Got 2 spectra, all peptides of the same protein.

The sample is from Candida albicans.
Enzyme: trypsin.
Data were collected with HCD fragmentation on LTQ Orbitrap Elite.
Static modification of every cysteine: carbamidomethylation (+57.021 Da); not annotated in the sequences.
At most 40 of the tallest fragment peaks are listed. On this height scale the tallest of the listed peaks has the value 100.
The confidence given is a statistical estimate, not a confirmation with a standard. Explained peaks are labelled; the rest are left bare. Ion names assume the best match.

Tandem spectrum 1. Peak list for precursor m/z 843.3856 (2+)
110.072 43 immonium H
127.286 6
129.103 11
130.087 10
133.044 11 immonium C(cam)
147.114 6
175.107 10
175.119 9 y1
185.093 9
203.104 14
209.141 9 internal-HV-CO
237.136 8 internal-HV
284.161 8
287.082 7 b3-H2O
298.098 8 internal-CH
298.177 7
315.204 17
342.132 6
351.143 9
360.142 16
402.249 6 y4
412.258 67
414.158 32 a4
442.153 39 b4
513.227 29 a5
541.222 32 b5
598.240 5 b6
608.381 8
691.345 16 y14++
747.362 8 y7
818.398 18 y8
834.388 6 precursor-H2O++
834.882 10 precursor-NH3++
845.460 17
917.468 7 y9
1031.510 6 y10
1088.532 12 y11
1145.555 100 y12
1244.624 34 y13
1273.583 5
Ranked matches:
  GSCHVGGNVACNAGGLR, probability 99%
Likely interfering peptide: TTLDENDCKPVPPAK (2+, m/z 842.92): 147.114: y1; 203.104: b2; 315.204: y3; 412.258: y4; 608.381: y6; 1273.583: b11

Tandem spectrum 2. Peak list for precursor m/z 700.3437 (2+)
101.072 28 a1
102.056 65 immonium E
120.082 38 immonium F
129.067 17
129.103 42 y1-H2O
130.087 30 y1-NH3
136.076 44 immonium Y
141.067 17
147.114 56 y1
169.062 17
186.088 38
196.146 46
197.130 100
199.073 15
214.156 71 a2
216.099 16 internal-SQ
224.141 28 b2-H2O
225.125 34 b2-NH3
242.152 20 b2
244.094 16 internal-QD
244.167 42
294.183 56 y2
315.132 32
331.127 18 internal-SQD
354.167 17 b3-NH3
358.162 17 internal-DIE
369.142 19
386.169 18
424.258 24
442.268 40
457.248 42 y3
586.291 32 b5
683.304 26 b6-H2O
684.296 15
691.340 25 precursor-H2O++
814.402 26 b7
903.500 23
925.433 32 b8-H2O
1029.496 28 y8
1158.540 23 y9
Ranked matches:
  QLESQDIEYFK, probability 99%

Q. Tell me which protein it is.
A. D-2-hydroxyglutarate dehydrogenase, mitochondrial (AIP2, A0A1D8PJK5).

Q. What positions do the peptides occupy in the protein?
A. QLESQDIEYFK (57-67), GSCHVGGNVACNAGGLR (193-209).

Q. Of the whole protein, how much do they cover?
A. Residues covered: 28; residues in the protein: 527; coverage: 5%.